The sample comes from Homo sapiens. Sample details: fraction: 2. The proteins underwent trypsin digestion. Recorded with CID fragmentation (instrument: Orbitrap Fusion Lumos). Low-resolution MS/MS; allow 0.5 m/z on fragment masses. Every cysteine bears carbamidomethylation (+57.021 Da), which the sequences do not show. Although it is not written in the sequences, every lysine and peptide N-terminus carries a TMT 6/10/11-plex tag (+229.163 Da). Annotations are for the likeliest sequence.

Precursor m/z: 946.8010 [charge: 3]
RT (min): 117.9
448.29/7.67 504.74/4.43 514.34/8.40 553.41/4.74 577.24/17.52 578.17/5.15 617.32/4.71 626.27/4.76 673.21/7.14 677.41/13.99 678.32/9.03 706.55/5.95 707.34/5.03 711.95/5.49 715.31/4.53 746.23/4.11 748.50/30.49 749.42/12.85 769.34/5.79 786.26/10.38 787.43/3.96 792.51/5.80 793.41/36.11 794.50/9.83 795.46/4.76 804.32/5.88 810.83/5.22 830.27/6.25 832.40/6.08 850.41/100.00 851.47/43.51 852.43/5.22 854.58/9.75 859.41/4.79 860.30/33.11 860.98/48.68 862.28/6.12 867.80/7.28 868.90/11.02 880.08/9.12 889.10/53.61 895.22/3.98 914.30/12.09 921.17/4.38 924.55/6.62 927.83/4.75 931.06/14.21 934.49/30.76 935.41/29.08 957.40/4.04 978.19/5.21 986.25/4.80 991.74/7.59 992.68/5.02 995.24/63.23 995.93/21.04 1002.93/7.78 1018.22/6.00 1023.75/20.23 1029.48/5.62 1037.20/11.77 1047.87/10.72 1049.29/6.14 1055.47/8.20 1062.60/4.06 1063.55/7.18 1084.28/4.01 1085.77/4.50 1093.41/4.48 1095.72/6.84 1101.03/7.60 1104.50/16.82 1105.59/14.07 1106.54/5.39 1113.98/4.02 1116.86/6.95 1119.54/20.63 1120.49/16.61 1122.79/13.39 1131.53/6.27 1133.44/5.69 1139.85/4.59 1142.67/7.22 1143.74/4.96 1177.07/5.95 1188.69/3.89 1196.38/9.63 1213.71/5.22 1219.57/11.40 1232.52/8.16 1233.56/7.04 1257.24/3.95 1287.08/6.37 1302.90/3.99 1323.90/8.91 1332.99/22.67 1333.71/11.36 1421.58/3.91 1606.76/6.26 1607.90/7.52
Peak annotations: 448.29 (y3+), 514.34 (b3+), 577.24 (y4+), 578.17 (y4+ isotope), 677.41 (b4+), 748.50 (b5+), 749.42 (b5+ isotope), 793.41 (y6+), 794.50 (y6+ isotope), 832.40 (y7-H2O+), 850.41 (y7+), 851.47 (y7+ isotope), 860.30 (b14++), 880.08 (b15-H2O++), 889.10 (b15++), 924.55 (y17++), 934.49 (b6+), 995.24 (b17++), 1023.75 (b18++), 1037.20 (y19-H2O++), 1062.60 (y9+), 1104.50 (b8+), 1105.59 (b8+ isotope), 1119.54 (y10+), 1120.49 (y10+ isotope), 1122.79 (b20-H2O++), 1131.53 (b20++), 1196.38 (b21++), 1219.57 (b9+), 1232.52 (y11+), 1233.56 (y11+ isotope), 1323.90 (b23-H2O++), 1332.99 (b23++), 1606.76 (b13+), 1607.90 (b13+ isotope)
Match: GQVYAWGLDSDGQLGLVGSEECIR
Certainty: 0.99
Could also be: nothing close
Calculated mass: 2837.3857 Da
Mass error: -1.6 ppm
Share of listed intensity explained: 59%
Bond coverage: 15 of 23
Protein match: Probable E3 ubiquitin-protein ligase HERC4 (HERC4, Q5GLZ8)
Residues: 103-126
Organism: Homo sapiens
Stretches of unproven order: G1-V3, S10-Q13, L16-V17, S19-E20, C22-I23